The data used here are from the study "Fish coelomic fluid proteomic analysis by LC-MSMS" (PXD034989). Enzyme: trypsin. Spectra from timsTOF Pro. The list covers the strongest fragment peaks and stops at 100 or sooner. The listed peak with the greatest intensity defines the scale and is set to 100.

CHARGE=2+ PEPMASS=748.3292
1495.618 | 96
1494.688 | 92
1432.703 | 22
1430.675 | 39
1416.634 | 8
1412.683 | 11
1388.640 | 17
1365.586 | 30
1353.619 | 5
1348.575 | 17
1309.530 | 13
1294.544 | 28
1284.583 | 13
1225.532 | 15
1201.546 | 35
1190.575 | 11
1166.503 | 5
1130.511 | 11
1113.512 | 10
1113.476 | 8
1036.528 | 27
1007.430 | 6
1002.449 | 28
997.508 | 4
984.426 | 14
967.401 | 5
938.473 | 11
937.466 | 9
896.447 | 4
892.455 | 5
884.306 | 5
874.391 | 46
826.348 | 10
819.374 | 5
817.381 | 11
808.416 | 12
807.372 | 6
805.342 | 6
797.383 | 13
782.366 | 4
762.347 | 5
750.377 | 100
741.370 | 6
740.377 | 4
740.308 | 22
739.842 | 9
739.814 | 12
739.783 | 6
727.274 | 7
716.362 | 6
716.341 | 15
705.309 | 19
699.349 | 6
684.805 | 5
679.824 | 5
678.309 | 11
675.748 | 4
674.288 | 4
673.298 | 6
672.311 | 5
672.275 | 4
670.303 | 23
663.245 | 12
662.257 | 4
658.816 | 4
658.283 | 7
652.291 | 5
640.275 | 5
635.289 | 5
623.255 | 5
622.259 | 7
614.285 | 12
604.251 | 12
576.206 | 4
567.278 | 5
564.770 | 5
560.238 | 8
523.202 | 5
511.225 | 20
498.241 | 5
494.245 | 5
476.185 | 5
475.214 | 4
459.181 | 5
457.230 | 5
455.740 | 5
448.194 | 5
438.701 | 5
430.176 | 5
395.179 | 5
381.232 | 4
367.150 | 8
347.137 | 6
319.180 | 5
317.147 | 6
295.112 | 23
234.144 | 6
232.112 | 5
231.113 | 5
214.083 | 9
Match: FM(+15.99)AQQGFGTDYSK (confidence 99%)
Modifications: oxidation on M2
Calculated mass: 1494.6449 Da
Precursor error: -0.7 ppm
Bonds covered: 9 of 12
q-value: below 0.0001
What each peak is:
231.113	b2-CH4SO
234.144	y2
295.112	b2
347.137	int(M(+15.99)AQ)
604.251	b5-H2O
622.259	b5
652.291	y6-H2O
662.257	b6-NH3
670.303	y6
739.814	p-NH3 2+
817.381	y7
819.374	b8-CH4SO
826.348	b7
874.391	y8
967.401	b9-NH3
984.426	b9
1002.449	y9
1113.476	y10-NH3
1130.511	y10
1201.546	y11
1284.583	y12-CH4SO
1348.575	y12